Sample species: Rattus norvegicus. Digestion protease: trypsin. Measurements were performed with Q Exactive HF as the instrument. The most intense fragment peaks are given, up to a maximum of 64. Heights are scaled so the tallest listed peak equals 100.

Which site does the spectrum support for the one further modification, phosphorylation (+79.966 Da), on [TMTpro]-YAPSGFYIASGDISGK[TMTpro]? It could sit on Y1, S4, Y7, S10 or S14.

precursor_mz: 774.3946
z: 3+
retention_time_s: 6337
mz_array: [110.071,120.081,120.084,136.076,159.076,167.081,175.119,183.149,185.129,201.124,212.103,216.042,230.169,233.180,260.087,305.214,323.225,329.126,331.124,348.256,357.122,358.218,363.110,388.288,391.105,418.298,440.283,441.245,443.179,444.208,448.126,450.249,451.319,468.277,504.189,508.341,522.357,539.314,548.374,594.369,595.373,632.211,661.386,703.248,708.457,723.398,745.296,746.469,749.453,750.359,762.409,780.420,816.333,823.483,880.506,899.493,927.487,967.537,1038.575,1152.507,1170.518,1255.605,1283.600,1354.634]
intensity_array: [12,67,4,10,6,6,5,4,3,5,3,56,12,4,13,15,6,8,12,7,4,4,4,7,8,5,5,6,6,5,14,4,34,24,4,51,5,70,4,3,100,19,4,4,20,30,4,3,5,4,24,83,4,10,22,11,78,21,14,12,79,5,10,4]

[TMTpro]-YAPSGFY[Phospho]IASGDISGK[TMTpro], with Y7 as the site. Ion(s) b_4 at 723.398, b_5 at 780.420 and b_6 at 927.487: match for Y7, no match for S4. Take y_7 at 967.537, y_8 at 1038.575 and b_7 at 1170.518: this evidence fits Y7 and not S10. Evidence: b_2 at 539.314, b_5 at 780.420 and b_6 at 927.487. Fits Y7. Does not fit Y1.

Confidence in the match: 0.99
Annotation:
451.319,y_1
508.341,y_2
595.373,y_3
708.457,y_4
823.483,y_5
880.506,y_6
967.537,y_7
1038.575,y_8
468.277,b_1
539.314,b_2
723.398,b_4
780.420,b_5
927.487,b_6
1170.518,b_7
1283.600,b_8
1354.634,b_9
762.409,b_5-18
1152.507,b_7-18
440.283,a_1
899.493,a_6
1255.605,a_8
159.076,int. AS
185.129,int. IA
201.124,int. IS
260.087,int. SGD
329.126,int. Y[Phospho]I-28
331.124,int. ASGD
357.122,int. Y[Phospho]I
363.110,int. FY[Phospho]-28
391.105,int. FY[Phospho]
448.126,int. GFY[Phospho]
504.189,int. FY[Phospho]I
632.211,int. PSGFY[Phospho]
745.296,int. PSGFY[Phospho]I
120.081,F immonium
136.076,Y immonium
216.042,Y(ph) immonium
305.214,tag ion